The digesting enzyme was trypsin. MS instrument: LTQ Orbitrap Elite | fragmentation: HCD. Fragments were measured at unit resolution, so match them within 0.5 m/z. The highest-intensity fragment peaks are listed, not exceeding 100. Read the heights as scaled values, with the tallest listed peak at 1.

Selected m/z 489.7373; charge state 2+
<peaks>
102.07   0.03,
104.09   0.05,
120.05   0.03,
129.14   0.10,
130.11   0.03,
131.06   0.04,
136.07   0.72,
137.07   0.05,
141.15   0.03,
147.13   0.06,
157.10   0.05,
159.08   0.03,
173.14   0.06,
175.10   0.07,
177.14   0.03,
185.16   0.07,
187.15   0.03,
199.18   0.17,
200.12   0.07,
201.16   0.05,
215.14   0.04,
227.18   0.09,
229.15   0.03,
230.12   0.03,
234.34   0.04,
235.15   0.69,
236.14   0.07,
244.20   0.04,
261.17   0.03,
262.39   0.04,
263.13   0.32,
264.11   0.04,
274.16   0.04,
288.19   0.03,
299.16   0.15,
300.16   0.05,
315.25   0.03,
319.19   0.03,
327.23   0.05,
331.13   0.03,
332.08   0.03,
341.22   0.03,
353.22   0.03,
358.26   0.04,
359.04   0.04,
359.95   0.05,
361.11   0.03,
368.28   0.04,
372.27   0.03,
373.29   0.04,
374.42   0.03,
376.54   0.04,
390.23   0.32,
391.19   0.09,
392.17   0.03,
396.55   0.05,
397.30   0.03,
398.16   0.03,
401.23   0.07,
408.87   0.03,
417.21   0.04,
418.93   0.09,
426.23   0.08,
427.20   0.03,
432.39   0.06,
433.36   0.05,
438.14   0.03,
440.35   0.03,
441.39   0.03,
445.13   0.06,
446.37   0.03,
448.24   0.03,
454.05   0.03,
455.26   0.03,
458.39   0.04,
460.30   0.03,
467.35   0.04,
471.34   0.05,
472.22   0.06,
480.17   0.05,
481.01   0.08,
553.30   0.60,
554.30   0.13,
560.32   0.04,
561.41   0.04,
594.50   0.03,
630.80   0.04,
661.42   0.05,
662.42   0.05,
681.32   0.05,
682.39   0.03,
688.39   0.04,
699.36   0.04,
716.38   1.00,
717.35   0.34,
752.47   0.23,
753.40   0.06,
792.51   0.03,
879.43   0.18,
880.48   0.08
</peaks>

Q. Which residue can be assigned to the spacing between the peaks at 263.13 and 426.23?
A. A gap of 163.10 fits tyrosine (Y), residue mass 163.06.

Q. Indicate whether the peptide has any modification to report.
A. None.

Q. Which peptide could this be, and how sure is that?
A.
1. VYYYGTGR	confident, 99%

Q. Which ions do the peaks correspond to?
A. 716.38 (y6); 136.07 (Y immonium); 235.15 (a2); 553.30 (y5); 717.35 (y6 iso1); 390.23 (y4); 263.13 (b2); 879.43 (y7); 554.30 (y5 iso1); 391.19 (y4 iso1); 880.48 (y7 iso1); 426.23 (b3); 175.10 (y1); 157.10 (y1-H2O); 215.14 (y2-NH3); 699.36 (y6-NH3); 427.20 (b3 iso1)

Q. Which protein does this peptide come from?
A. Small ribosomal subunit protein uS9 (rpsI, B8I816, Ruminiclostridium cellulolyticum), residues 4 to 11.

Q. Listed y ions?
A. y1, y4, y5, y6 and y7.

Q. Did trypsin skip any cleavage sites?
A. Missed cleavages: none.

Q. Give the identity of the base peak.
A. m/z 716.38 is due to y6, that is, the last 6 residues (YYGTGR), charge 1+.